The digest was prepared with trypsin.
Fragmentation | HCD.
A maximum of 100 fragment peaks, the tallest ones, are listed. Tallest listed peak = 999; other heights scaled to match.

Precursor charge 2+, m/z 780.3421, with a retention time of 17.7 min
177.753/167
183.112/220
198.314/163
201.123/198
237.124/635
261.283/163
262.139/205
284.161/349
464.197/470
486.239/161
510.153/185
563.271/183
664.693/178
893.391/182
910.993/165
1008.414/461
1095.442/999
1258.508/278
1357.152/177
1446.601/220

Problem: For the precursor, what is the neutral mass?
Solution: Evaluating 2 × (m/z − 1.00728) gives 1558.670 Da.

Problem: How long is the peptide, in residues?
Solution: The peptide is 14 residues long.

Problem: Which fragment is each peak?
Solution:
- 262.139: y2+ +DK
- 464.197: y4+ +SD
- 563.271: y5+ +V
- 893.391: y8+ +DTN
- 1008.414: y9+ +D
- 1095.442: y10+ +S
- 1258.508: y11+ +Y
- 1446.601: y13+ +ST
- 201.123: b2+ +LS
- 183.112: b2-H2O+
- 284.161: b3-H2O+

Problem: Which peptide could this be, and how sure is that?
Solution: LSTYSDDTNVSDDK
Match confidence: 0.99

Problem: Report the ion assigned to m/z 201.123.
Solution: Ion: b2+. m/z: 201.123. Corresponds to the first 2 residues (LS), charge 1+.

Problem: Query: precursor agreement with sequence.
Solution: Since the calculated m/z is 780.3390, the error works out to +4.0 ppm.